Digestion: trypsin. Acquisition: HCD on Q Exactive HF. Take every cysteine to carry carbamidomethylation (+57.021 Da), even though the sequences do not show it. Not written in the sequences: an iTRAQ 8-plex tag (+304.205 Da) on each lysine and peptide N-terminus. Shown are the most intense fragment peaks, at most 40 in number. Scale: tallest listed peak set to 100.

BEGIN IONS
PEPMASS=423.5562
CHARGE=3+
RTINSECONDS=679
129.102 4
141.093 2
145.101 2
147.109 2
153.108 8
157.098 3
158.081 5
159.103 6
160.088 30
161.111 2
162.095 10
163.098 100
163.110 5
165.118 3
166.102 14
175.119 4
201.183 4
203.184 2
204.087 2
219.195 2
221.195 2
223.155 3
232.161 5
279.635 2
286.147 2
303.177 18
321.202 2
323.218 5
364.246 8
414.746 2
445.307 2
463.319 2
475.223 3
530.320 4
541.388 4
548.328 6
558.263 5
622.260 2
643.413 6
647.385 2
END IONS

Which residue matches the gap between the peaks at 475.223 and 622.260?
Difference 147.037, in line with methionine (M) with oxidation (residue mass 147.035).

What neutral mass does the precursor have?
That works out to 1267.647 Da: (m/z − 1.00728) × 3.

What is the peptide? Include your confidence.
SVGVM[Oxidation]GDQR [very strong, 99%]

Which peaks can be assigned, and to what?
175.119: y1, 286.147: y2-NH3, 303.177: y2, 364.246: a1, 463.319: a2, 475.223: y4, 530.320: b3-H2O, 548.328: b3, 558.263: y5-CH4SO, 622.260: y5

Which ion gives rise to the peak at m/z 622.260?
m/z 622.260 is identified as y5, representing the last 5 residues (MGDQR), charge 1+.

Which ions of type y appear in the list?
y1, y2, y4 and y5.